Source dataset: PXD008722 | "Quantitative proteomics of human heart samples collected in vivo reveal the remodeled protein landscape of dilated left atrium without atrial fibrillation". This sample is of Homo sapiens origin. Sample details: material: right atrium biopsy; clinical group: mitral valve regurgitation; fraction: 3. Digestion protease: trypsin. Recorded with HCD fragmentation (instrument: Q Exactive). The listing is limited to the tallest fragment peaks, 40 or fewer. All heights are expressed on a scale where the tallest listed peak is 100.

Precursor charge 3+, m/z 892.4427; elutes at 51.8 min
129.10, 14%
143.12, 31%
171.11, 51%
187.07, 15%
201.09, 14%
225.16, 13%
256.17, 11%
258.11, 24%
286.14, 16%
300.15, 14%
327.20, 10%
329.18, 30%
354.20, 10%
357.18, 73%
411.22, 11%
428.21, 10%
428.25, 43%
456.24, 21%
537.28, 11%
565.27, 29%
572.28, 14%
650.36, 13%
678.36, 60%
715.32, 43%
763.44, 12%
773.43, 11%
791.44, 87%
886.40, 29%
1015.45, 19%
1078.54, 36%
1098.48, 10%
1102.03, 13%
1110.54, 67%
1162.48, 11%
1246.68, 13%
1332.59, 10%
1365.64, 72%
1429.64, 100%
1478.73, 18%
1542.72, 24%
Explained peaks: a2 = 143.12, b2 = 171.11, int EG = 187.07, int AE = 201.09, int QE = 258.11, int EGV = 286.14, b3 = 300.15, a4 = 329.18, b4 = 357.18, int PTTQ = 428.21, a5 = 428.25, b5 = 456.24, int PTTQH = 565.27, y4 = 572.28, int PTTQHL = 678.36, y12++ = 715.32, y7 = 886.40, y8 = 1015.45, y19-CH4SO++ = 1078.54, y9-CH4SO = 1098.48, y19-NH3++ = 1102.03, y19++ = 1110.54, y9 = 1162.48, b12 = 1246.68, y11 = 1332.59, y12-CH4SO = 1365.64, y12 = 1429.64, y13-CH4SO = 1478.73, y13 = 1542.72
Leading candidate: VAEGVPTTQHLLPGLM(+15.99)EGQEYSFR [90%]
Chemical formula: C118H183N31O38S
Calculated mass: 2674.3061 Da
Mass error: +0.1 ppm
Matched intensity: 82%
Cleavages seen: 11 of 23
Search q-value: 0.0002
Source protein: Titin (TTN, Q8WZ42)
Protein positions: 14960-14983
Neutral mass: 2674.306 Da
Residues whose order the peaks leave open: V1-A2, P6-L11, G14-L15, G18-E20, Y21-R24